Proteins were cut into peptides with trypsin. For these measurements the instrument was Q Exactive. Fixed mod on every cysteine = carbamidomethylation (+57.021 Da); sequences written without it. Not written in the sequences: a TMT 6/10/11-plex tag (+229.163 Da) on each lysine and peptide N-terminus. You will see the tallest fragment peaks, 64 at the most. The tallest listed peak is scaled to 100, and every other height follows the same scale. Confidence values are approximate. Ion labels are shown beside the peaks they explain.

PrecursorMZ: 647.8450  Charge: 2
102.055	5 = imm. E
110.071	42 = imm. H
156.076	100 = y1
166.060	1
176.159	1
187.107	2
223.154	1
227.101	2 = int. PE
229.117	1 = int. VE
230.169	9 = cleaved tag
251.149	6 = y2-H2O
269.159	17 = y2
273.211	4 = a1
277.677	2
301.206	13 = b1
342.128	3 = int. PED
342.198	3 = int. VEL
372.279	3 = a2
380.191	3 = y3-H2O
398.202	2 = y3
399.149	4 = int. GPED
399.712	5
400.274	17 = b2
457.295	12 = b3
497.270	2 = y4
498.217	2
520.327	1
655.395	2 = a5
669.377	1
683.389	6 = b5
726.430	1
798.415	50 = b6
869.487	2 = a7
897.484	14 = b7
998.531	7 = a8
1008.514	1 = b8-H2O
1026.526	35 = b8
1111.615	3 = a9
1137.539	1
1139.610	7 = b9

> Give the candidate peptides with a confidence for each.
AVGPEDVELH
Posterior probability: 99%

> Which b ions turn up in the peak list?
b1, b2, b3, b5, b6, b7, b8 and b9.